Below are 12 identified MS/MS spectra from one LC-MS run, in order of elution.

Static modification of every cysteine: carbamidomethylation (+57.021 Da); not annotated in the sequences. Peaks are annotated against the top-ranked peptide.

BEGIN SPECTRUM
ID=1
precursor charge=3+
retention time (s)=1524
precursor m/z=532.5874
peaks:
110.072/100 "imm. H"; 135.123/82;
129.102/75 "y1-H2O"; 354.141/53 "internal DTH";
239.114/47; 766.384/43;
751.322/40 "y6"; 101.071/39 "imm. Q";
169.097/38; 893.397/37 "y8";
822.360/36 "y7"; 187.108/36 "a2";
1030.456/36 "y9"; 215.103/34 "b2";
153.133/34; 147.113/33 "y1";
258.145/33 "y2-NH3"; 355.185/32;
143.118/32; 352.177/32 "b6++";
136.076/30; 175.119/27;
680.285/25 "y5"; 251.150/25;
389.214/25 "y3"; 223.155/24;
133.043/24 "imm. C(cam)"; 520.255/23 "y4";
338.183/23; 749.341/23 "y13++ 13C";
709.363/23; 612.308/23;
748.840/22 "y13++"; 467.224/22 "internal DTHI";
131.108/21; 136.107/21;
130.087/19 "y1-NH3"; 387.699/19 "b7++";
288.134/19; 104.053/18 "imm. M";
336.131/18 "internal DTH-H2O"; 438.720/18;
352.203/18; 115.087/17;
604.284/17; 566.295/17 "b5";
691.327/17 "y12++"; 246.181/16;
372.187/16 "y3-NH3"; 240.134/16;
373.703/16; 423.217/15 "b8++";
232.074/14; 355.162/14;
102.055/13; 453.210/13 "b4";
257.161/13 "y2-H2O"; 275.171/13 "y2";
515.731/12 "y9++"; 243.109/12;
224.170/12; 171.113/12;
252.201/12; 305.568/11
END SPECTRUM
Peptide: VDTHIHAAACMNQK
Confidence: very strong

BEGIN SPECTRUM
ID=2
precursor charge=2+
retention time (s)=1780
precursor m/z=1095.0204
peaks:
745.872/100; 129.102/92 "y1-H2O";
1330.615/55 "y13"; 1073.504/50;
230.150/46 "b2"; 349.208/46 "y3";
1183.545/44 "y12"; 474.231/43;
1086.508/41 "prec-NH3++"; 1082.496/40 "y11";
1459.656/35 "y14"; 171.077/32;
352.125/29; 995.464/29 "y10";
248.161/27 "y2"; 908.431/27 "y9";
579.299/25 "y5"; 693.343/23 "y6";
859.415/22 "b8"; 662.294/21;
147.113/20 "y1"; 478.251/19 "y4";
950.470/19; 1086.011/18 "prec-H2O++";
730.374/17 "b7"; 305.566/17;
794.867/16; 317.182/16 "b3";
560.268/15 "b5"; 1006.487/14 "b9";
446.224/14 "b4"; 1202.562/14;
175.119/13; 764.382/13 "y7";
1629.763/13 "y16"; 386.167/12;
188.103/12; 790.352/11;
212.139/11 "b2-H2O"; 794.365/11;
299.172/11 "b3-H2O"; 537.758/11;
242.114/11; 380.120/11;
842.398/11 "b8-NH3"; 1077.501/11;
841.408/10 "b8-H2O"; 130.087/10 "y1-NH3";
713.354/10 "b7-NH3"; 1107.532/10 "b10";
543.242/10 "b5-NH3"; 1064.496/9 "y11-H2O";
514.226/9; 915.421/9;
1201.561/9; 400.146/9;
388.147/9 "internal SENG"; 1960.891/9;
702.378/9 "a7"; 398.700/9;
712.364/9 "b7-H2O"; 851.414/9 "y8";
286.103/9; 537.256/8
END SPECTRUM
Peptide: TKSENGLEFTSSGSANTETTK
Confidence: strong

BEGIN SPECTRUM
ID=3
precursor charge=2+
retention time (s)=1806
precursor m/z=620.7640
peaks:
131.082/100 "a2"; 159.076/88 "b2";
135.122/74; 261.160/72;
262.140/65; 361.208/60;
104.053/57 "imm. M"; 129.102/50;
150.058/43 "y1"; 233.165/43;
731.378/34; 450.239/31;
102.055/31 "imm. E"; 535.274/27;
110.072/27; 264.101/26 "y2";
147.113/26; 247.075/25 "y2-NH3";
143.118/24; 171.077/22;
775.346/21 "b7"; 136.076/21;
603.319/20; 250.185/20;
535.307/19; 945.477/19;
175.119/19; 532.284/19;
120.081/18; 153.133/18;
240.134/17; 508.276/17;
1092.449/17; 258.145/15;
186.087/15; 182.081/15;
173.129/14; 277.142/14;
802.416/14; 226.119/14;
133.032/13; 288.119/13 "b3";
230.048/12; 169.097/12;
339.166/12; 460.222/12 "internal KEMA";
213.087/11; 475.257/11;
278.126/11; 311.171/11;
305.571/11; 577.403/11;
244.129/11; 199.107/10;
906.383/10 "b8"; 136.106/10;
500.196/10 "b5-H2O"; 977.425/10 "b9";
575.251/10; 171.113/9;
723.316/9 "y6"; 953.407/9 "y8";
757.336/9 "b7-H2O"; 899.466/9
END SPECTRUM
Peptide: SAETEKEMANM
Confidence: very strong

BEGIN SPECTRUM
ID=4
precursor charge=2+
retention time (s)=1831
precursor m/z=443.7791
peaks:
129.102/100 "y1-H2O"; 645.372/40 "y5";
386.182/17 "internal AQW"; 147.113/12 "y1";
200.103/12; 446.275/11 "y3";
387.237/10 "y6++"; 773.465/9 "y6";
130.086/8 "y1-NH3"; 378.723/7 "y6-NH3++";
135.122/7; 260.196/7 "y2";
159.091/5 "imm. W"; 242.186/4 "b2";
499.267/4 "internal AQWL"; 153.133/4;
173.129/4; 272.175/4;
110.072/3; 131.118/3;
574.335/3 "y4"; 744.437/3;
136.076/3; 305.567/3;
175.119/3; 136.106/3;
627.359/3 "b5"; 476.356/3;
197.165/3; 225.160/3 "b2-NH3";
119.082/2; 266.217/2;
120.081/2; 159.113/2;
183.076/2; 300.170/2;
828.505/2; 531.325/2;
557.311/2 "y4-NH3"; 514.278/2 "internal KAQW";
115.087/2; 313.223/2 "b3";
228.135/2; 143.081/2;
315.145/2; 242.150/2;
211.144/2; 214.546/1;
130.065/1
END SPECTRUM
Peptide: LKAQWLK
Confidence: very strong

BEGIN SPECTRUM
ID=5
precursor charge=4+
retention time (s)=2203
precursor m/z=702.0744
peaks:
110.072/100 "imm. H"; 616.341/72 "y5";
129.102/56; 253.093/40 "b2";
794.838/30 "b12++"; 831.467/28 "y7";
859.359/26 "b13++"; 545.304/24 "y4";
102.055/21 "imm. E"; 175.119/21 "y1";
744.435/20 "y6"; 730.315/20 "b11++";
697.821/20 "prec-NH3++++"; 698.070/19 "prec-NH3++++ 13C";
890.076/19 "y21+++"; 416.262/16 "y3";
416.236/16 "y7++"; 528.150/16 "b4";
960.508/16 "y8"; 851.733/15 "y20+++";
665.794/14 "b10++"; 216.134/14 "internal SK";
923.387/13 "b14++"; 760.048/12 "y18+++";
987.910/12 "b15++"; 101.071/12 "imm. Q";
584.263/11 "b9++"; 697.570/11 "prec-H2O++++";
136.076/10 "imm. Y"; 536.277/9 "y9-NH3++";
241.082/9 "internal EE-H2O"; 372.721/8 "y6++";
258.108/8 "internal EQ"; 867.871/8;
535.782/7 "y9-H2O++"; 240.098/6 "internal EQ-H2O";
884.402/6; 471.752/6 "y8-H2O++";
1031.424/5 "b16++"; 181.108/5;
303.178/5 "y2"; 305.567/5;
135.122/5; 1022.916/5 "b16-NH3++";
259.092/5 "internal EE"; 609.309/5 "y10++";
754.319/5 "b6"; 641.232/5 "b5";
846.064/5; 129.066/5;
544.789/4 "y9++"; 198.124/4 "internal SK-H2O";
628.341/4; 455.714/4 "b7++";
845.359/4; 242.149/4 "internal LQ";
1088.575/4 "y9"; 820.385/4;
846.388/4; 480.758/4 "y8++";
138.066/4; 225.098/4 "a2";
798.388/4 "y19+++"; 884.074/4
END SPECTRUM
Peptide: HDCDLLREQYEEEQESKAELQR
Confidence: very strong

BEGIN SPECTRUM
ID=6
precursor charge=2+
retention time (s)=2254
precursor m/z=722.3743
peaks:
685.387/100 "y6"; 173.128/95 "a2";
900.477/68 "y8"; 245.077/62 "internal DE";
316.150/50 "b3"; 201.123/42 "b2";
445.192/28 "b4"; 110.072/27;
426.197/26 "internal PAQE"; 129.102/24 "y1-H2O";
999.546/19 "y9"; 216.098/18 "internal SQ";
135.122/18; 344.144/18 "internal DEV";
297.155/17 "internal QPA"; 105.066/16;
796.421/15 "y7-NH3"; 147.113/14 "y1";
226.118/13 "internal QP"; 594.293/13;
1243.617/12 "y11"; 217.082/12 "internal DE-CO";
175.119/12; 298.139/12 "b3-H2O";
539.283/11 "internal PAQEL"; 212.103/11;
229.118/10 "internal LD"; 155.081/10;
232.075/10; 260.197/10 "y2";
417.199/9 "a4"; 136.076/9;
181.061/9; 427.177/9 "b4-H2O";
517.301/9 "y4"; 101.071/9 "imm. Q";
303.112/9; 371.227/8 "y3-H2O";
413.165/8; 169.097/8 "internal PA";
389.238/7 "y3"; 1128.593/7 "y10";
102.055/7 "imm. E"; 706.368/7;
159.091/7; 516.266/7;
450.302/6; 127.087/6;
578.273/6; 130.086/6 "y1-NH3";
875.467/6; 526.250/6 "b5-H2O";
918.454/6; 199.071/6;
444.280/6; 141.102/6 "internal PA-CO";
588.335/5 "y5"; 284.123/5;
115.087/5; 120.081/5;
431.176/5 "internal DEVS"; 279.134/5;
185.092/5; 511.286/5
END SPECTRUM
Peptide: SLDEVSQPAQELK
Confidence: strong

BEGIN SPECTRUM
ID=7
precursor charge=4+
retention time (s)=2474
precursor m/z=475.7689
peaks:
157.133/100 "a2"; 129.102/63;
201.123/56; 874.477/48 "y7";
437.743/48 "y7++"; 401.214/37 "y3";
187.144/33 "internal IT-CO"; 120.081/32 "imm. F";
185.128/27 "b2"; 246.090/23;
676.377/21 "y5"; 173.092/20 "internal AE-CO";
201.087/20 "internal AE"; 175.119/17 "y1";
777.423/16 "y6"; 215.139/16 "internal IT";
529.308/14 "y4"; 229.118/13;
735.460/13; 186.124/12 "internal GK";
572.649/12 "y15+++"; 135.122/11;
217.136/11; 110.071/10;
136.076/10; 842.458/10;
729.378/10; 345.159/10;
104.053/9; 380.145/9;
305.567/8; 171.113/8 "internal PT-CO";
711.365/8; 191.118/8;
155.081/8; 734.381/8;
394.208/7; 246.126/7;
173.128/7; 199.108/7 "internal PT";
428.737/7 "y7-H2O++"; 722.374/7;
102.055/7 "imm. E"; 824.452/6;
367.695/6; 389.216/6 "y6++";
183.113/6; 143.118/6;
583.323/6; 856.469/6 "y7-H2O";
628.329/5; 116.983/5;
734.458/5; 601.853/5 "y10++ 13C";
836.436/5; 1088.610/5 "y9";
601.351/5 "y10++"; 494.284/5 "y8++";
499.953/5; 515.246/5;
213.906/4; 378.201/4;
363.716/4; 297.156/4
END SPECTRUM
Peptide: ALAEEGKITIPTFKPER
Confidence: very strong

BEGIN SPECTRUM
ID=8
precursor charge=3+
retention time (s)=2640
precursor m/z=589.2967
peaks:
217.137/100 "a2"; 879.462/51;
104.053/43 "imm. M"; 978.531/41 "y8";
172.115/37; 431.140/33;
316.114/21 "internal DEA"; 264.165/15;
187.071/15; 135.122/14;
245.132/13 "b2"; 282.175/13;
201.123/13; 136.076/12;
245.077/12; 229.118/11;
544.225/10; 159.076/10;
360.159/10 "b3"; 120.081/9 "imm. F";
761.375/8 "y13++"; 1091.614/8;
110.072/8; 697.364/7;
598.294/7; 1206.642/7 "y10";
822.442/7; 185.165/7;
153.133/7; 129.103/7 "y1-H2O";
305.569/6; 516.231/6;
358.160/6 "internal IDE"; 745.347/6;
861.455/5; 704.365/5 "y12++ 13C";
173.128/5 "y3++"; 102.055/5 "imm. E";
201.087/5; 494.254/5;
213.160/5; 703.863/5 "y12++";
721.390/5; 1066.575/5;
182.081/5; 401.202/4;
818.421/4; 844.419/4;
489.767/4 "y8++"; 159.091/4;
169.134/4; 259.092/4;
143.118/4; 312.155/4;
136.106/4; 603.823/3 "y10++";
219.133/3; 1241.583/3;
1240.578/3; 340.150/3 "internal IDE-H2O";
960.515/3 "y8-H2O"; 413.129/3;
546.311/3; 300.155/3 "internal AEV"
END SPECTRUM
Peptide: MIDEAEVLEFPM(ox)VVK
Confidence: strong

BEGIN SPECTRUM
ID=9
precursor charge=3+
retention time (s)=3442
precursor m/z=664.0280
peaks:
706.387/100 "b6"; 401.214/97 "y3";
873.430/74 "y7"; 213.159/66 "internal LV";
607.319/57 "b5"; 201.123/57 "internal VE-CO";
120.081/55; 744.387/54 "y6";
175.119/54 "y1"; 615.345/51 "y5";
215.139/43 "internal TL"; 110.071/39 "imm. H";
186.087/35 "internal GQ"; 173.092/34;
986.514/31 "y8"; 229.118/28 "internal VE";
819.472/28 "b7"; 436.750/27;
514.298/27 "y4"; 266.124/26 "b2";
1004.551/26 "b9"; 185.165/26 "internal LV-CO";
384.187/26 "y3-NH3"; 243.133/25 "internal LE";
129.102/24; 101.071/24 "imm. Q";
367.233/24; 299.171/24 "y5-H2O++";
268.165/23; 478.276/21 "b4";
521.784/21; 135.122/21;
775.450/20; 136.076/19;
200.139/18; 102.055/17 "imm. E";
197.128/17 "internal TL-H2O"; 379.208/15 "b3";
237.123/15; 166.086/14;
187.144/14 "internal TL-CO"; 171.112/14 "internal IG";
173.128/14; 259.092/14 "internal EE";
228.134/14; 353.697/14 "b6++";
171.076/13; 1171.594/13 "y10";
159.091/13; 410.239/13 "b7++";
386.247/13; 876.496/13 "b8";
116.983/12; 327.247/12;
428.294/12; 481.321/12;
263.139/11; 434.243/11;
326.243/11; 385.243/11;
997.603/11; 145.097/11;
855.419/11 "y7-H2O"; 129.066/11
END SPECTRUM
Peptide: HQLVEVIGQLEETLPER
Confidence: very strong

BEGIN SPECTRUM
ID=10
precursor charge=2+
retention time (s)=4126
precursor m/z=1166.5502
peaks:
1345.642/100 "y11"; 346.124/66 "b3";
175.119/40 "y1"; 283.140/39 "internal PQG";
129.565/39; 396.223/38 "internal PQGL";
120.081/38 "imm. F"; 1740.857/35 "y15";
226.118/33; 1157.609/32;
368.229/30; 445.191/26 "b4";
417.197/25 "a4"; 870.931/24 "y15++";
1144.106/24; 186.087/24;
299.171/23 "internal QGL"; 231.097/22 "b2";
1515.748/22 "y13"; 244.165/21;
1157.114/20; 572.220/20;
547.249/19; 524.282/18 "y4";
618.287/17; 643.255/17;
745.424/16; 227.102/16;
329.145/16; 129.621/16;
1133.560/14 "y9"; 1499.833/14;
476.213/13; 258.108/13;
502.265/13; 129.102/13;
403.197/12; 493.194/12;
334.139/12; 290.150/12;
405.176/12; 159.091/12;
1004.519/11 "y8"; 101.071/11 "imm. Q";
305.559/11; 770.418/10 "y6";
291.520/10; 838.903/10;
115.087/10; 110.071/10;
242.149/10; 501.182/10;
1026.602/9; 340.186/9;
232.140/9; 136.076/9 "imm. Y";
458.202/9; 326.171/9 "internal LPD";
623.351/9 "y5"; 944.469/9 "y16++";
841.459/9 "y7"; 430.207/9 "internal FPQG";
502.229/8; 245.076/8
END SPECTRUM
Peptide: TEDVFPQGLPDEYAFVTTFR
Confidence: strong

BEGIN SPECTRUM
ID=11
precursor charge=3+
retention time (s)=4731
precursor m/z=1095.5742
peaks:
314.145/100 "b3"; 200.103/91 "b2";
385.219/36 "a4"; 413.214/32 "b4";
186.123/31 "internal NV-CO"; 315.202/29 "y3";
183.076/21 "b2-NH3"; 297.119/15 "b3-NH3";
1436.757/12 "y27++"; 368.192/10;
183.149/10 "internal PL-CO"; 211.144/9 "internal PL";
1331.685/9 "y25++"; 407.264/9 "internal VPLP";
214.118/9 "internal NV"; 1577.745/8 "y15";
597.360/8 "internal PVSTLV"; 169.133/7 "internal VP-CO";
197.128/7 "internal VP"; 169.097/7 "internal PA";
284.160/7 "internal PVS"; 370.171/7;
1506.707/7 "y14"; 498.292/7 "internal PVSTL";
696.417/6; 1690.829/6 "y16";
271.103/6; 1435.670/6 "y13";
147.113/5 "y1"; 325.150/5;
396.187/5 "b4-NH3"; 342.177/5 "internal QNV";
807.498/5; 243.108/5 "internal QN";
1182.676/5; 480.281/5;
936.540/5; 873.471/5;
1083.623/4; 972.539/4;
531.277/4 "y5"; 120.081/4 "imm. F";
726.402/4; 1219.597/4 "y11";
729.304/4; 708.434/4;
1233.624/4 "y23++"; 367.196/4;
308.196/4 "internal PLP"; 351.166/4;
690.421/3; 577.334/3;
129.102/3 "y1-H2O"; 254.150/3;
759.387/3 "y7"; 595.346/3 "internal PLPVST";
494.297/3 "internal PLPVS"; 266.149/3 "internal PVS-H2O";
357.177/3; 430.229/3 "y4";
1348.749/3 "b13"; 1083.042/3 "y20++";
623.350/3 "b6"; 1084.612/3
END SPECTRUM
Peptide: AQNVPLPVSTLVEFVIAATDCTAKEVTDPAK
Confidence: very strong

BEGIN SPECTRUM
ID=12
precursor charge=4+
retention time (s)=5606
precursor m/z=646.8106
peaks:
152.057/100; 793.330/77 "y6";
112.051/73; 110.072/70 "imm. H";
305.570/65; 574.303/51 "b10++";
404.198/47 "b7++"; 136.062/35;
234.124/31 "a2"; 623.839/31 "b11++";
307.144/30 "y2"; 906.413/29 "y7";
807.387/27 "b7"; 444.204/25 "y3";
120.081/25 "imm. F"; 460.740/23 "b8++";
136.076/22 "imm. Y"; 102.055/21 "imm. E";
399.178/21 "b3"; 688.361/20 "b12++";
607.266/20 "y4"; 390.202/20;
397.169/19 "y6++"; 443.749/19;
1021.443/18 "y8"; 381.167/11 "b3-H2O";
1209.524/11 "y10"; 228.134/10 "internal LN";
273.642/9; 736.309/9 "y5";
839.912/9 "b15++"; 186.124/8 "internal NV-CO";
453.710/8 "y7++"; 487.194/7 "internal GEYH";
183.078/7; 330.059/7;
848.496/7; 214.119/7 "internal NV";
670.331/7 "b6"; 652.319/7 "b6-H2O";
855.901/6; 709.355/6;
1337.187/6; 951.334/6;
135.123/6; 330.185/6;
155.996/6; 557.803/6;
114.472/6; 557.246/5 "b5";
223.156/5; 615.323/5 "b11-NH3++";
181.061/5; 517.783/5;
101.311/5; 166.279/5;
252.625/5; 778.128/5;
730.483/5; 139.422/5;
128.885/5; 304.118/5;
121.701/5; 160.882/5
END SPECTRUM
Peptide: NFHASIHILNVESTDIGEYHCK
Confidence: very strong

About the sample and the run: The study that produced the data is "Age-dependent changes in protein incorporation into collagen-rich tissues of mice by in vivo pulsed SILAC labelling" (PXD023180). The sample analysed here came from Mus musculus. Peptides were generated by digestion with trypsin. Fragment ions were generated by HCD.